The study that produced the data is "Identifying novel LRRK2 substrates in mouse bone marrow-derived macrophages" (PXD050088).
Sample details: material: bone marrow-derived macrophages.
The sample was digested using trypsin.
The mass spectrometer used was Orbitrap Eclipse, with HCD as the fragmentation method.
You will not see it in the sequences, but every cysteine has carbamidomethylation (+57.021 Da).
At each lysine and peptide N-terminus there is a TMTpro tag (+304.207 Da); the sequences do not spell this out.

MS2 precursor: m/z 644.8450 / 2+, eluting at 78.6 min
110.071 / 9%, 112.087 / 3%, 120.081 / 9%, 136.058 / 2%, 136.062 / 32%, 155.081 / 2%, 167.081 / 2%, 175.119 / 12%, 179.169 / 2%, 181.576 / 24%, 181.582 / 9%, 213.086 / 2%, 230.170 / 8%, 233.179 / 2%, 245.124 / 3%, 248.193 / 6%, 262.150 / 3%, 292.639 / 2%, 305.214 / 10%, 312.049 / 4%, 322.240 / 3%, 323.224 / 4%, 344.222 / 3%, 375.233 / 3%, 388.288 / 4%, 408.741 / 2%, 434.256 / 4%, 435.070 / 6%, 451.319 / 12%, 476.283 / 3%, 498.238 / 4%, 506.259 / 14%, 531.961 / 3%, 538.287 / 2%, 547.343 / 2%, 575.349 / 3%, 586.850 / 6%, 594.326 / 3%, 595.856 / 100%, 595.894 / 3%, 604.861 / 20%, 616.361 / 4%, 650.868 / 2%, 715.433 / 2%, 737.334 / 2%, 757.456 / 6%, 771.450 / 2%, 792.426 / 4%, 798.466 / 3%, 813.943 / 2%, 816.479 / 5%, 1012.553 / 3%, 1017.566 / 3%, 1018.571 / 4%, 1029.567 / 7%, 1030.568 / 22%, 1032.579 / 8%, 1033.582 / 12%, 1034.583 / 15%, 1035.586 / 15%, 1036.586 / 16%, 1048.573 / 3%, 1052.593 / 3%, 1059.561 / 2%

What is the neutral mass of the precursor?
Result 1287.675 Da; calc: (m/z − 1.00728) × 2.

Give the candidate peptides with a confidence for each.
ELS(ph)VTISR
How sure: 0.99

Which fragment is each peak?
- 175.119: y1
- 262.150: y2
- 375.233: y3
- 476.283: y4
- 575.349: y5
- 434.256: b1
- 547.343: b2
- 245.124: y2-NH3
- 757.456: y7-H3PO4
- 616.361: b3-H3PO4
- 715.433: b4-H3PO4
- 816.479: b5-H3PO4
- 595.856: precursor-H3PO4^2
- 112.087: R-NH3 immonium
- 305.214: tag ion